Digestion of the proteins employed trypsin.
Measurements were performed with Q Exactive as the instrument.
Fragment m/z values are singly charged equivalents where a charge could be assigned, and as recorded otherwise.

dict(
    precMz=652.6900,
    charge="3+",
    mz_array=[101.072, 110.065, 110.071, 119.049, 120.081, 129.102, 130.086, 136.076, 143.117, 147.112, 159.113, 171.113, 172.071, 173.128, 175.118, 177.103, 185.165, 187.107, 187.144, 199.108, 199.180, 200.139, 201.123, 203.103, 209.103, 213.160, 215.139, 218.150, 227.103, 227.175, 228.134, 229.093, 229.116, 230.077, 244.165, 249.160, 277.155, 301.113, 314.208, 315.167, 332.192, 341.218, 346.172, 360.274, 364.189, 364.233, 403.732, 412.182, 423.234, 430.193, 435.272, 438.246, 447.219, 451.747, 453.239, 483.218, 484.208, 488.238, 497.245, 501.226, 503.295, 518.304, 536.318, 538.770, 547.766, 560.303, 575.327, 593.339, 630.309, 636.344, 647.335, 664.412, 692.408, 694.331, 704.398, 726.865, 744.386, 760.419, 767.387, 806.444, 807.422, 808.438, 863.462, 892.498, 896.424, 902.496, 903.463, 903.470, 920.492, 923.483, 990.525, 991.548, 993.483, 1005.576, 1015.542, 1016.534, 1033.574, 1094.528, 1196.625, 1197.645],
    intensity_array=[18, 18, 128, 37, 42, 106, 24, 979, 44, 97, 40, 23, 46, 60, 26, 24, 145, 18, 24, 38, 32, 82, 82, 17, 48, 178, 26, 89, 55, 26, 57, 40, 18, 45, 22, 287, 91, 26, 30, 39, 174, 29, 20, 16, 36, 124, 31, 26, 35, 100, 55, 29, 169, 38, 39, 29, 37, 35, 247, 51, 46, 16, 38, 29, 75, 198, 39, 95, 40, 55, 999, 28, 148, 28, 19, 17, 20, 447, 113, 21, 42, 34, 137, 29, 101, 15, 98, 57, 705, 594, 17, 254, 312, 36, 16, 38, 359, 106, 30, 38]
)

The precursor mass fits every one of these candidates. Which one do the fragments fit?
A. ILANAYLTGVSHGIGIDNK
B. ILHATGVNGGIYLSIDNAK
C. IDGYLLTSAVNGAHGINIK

The answer is B, ILHATGVNGGIYLSIDNAK.

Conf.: 0.99
Fragment ions:
| m/z | ion |
|---|---|
| 110.071 | Imm-H |
| 129.102 | y1-H2O |
| 130.086 | y1-NH3 |
| 136.076 | Imm-Y |
| 143.117 | internal GI-CO |
| 147.112 | y1 |
| 171.113 | internal GI |
| 172.071 | internal NG |
| 199.180 | a2 |
| 200.139 | y2-H2O |
| 201.123 | y2-NH3 |
| 209.103 | internal HA |
| 218.150 | y2 |
| 227.175 | b2 |
| 228.134 | internal GGI |
| 229.093 | internal NGG |
| 229.116 | internal ID |
| 230.077 | internal DN |
| 249.160 | internal IY-CO |
| 277.155 | internal IY |
| 301.113 | internal DNA |
| 314.208 | internal LSI |
| 315.167 | y3-NH3 |
| 332.192 | y3 |
| 364.189 | internal YLS |
| 364.233 | b3 |
| 403.732 | b8++ |
| 423.234 | b9-H2O++ |
| 430.193 | y4-NH3 |
| 435.272 | b4 |
| 447.219 | y4 |
| 451.747 | b10-H2O++ |
| 453.239 | y8-H2O++ |
| 518.304 | b5-H2O |
| 536.318 | b5 |
| 560.303 | y5 |
| 575.327 | b6-H2O |
| 593.339 | b6 |
| 630.309 | y6-NH3 |
| 647.335 | y6 |
| 664.412 | a7 |
| 692.408 | b7 |
| 760.419 | y7 |
| 806.444 | b8 |
| 892.498 | a10 |
| 903.470 | b10-NH3 |
| 920.492 | b10 |
| 923.483 | y8 |
| 1005.576 | a11 |
| 1033.574 | b11 |